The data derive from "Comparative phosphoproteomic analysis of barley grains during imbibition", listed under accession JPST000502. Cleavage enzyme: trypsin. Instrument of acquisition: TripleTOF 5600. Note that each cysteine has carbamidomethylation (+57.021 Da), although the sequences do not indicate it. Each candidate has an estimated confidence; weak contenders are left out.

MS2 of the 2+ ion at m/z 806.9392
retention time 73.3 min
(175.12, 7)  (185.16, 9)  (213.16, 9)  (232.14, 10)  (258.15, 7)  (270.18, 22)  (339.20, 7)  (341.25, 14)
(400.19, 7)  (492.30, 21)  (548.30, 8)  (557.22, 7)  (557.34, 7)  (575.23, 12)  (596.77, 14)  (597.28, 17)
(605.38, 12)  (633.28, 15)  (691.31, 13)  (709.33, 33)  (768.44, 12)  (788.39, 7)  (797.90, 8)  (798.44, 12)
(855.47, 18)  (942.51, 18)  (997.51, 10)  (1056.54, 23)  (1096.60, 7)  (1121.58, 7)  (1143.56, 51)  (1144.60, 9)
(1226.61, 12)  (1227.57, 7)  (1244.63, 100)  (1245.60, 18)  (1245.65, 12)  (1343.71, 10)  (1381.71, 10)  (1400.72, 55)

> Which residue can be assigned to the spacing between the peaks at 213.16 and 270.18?
The gap amounts to 57.02; the matching residue is glycine (G) at residue mass 57.02.

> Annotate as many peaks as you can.
y1 175.12, y2 232.14, y4 492.30, y5 605.38, y6 768.44, y7 855.47, y8 942.51, y9 1056.54, y10 1143.56, y11 1244.63, y12 1343.71, y13 1400.72, b2 213.16, b3 270.18, b11 1121.58, b13 1381.71, y11-H2O 1226.61, a2 185.16, prec-NH3^2 798.44

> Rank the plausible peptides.
#1 IVGVTSNSSYIFIGR (confidence 0.99)